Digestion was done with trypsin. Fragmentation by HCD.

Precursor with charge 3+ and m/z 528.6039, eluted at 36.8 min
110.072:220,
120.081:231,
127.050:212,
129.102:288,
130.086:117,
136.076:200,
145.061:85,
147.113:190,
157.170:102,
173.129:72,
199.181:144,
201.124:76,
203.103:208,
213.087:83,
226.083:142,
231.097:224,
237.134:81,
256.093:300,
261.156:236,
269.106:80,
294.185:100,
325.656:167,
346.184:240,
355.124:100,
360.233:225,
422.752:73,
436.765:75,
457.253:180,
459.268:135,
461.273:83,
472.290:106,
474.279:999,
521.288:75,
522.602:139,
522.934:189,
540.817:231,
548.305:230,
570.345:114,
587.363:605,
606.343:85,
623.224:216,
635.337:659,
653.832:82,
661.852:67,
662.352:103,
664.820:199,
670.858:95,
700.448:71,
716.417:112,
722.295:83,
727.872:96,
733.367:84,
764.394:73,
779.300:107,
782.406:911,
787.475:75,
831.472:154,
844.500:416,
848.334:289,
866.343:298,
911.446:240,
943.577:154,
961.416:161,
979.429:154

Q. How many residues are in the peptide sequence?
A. 14 residues.

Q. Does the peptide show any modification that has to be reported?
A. None to report.

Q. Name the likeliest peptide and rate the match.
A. ENEMHVGSLLNGRK (high)

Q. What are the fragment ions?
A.
110.072	imm H
127.050	int. GS-H2O
129.102	y1-H2O
130.086	y1-NH3
145.061	int. GS
147.113	y1
173.129	int. SL-CO
201.124	int. SL
226.083	b2-H2O
237.134	int. HV
269.106	int. MH
294.185	y5²⁺
355.124	b3-H2O
360.233	y3
422.752	y8²⁺
457.253	y4-NH3
472.290	y9²⁺
474.279	y4
522.602	p-H2O³⁺
522.934	p-NH3³⁺
540.817	y10²⁺
587.363	y5
606.343	y11²⁺
623.224	b5-H2O
661.852	y12-H2O²⁺
662.352	y12-NH3²⁺
670.858	y12²⁺
700.448	y6
722.295	b6-H2O
727.872	y13²⁺
787.475	y7
844.500	y8
866.343	b8-H2O
943.577	y9
979.429	b9-H2O